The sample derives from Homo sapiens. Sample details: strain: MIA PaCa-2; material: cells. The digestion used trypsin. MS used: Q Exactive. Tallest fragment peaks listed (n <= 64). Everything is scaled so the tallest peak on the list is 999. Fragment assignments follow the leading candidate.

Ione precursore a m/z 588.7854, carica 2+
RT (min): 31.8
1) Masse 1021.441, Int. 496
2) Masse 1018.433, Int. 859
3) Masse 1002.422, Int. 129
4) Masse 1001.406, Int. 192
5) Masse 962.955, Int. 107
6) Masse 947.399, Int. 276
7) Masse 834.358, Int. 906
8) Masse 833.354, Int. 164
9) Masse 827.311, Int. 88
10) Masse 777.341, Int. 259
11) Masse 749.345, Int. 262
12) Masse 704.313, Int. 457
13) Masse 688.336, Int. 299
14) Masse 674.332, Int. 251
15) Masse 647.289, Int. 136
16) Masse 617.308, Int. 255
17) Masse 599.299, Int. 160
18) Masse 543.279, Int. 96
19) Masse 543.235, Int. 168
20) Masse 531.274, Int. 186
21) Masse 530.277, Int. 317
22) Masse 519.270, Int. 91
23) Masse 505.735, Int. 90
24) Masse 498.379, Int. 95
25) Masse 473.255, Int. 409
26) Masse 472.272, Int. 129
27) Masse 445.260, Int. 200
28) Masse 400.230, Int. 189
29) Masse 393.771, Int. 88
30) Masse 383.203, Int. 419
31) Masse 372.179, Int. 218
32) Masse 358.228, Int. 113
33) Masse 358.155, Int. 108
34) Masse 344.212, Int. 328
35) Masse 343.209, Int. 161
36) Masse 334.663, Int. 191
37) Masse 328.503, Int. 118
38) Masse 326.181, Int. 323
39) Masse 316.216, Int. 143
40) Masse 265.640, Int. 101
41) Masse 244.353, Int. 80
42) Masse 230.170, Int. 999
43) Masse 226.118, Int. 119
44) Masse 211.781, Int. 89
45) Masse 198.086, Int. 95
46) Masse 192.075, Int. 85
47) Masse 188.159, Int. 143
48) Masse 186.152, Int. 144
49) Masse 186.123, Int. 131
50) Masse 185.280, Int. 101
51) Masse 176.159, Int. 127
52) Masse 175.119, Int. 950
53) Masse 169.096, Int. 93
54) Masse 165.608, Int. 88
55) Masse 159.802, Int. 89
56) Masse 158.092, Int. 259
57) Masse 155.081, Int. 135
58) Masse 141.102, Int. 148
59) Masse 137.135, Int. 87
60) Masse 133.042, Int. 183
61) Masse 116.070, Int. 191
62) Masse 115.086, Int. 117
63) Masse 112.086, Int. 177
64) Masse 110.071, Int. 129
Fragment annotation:
mz,ion
175.119,y1
343.209,y3
400.230,y4
647.289,y6
704.313,y7
833.354,y8
344.212,b1
473.255,b2
530.277,b3
617.308,b4
777.341,b5
834.358,b6
158.092,y1-NH3
326.181,y3-NH3
383.203,y4-NH3
543.235,y5-NH3
599.299,b4-H2O
316.216,a1
445.260,a2
749.345,a5
141.102,internal-PA-CO
155.081,internal-GP
169.096,internal-PA
226.118,internal-GPA
112.086,imm(R-NH3)
133.042,imm(C(cam))
230.170,intact tag
Best hit: (tmt)-NEGSC(cam)GPAR (99%)
Mods: a TMT 6/10/11-plex tag on the N-terminus and carbamidomethylation on C5
Molecular formula: C43[13C]4H78N15[15N]O17S
Share of listed intensity explained: 58%
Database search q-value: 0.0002
From protein: StAR-related lipid transfer protein 7, mitochondrial (STARD7, Q9NQZ5)
Residues whose order the peaks leave open: P7-A8